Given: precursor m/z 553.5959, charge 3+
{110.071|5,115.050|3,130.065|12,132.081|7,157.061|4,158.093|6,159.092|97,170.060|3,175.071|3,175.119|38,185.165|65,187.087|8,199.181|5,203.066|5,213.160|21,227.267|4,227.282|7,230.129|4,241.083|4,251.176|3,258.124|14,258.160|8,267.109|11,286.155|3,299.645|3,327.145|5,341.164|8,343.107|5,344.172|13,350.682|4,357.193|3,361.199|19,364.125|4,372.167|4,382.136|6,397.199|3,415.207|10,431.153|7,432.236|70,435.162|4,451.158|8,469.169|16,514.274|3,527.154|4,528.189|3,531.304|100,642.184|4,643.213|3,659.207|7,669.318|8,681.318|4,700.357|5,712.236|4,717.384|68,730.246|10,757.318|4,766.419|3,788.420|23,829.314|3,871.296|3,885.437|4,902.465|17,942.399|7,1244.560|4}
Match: IVSDGN(-nh3)GMNAWVAWR, 70%
Precursor neutral mass: 1657.766 Da
Peak annotations: 158.093 y_1-NH3, 159.092 imm W, 175.071 SD-CO internal, 175.119 y_1, 185.165 a_2, 203.066 SD internal, 213.160 b_2, 230.129 AW-CO internal, 258.124 AW internal, 258.160 WV-CO internal, 286.155 WV internal, 343.107 GN(-nh3)GM internal, 344.172 y_2-NH3, 350.682 y_5-NH3(2+), 357.193 AWV internal, 361.199 y_2, 372.167 NAW internal, 415.207 y_3-NH3, 432.236 y_3, 514.274 y_4-NH3, 531.304 y_4, 700.357 y_5-NH3, 717.384 y_5, 757.318 b_8, 788.420 y_6, 885.437 y_7-NH3, 902.465 y_7, 942.399 b_10, 1244.560 y_11

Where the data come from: The peptides result from digestion with trypsin. The spectra were recorded with HCD fragmentation.